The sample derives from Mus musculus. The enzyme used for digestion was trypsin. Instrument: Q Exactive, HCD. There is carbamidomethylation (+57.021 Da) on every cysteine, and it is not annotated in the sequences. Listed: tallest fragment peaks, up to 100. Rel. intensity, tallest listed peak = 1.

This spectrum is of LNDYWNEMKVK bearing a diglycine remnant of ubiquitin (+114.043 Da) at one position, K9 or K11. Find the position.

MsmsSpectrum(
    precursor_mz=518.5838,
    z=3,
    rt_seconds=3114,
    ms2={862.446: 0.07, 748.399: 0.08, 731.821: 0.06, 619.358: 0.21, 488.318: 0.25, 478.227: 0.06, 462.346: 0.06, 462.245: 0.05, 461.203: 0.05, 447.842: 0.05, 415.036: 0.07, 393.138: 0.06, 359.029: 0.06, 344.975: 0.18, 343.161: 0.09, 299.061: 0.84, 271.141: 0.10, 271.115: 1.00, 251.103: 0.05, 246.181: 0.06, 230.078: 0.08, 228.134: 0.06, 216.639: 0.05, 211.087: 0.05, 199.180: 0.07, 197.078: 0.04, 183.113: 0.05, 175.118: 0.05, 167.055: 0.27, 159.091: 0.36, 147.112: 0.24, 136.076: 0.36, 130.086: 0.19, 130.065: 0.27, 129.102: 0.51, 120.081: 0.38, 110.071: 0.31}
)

The signal assigned to y1+ at 147.112 and y2+ at 246.181 is compatible with K9 and not with K11. The modification is located at K9, i.e. LNDYWNEMK(gg)VK.

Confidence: secure, 99%
Assigned peaks: y1-H2O+ at 129.102; immonium Y at 136.076; immonium W at 159.091; y3+ at 488.318; y1+ at 147.112; y4+ at 619.358; y1-NH3+ at 130.086; b3+ at 343.161; y5+ at 748.399; y6+ at 862.446; y2+ at 246.181; b2+ at 228.134; int. NDY at 393.138